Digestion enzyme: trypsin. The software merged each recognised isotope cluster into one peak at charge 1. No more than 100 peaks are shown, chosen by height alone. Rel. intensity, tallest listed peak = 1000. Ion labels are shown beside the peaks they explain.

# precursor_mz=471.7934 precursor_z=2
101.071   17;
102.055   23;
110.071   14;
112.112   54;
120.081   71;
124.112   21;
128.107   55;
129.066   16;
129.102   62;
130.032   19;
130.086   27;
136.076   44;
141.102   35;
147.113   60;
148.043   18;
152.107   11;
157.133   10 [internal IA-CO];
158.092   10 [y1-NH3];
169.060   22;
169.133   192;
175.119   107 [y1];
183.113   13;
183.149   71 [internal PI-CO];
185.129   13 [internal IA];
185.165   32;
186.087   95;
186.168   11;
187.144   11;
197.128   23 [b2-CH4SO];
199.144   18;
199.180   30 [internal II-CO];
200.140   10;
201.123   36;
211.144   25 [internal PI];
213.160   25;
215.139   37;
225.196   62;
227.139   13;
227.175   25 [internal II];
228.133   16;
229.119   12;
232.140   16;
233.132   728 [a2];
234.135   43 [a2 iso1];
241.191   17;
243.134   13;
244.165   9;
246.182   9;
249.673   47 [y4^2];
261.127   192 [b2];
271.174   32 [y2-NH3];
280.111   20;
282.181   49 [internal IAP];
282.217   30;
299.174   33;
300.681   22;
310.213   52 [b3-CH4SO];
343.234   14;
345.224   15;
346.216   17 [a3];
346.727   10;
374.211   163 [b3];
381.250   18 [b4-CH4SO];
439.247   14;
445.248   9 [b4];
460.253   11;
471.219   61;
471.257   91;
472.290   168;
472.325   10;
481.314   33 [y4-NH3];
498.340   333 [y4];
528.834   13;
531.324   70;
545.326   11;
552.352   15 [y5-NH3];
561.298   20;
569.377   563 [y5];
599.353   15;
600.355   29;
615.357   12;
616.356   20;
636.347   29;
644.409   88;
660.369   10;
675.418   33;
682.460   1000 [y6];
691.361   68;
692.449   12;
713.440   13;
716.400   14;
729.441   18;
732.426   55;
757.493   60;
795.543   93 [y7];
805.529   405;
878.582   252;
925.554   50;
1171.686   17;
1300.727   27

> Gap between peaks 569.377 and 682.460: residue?
Spacing 113.083 -> leucine or isoleucine (L/I), residue mass 113.084.

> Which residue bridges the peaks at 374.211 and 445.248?
That is a gap of 71.037, so it matches alanine (A) (residue mass 71.037).

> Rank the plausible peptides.
M[+15.9949]IIAPILR, 0.99

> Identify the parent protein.
Nuclear pore complex protein Nup205 (LOC104222422, A0A1U7VVX9, Nicotiana sylvestris), residues 1174 to 1181 (shared; other genes: 2).

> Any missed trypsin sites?
No missed sites.

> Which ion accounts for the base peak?
The peak at m/z 682.460 is assigned to y6, which represents the last 6 residues (IAPILR), charge 1+.